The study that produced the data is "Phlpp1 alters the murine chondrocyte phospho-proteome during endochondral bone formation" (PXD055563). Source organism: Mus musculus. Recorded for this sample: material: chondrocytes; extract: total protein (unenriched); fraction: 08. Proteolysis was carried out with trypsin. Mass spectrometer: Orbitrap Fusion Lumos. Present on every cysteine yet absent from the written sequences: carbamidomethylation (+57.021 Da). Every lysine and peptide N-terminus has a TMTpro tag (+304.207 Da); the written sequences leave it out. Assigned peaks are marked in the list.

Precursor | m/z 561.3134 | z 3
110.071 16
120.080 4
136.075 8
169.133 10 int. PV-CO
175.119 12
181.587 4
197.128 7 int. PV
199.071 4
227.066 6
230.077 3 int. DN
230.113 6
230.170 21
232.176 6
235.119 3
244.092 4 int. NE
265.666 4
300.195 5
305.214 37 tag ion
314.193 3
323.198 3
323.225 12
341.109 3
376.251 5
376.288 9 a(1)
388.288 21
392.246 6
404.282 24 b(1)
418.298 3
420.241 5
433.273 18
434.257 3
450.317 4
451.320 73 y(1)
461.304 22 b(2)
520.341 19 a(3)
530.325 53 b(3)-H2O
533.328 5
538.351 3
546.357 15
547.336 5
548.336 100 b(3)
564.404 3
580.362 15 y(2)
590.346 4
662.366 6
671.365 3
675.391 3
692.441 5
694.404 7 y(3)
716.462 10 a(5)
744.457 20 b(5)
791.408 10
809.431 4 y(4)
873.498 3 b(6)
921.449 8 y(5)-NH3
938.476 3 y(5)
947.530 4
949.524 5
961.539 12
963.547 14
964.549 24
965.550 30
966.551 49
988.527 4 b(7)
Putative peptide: VGSPVEDNEK, probability 99%
Theoretical neutral mass: 1680.9180 Da
Mass error: +0.2 ppm
Share of listed intensity explained: 53%
Bonds covered: 8 of 9
From protein: 26S proteasome non-ATPase regulatory subunit 4 (Psmd4, O35226)
Protein positions: 113-122
Precursor neutral mass: 1680.918 Da
Stretches of unproven order: P4-V5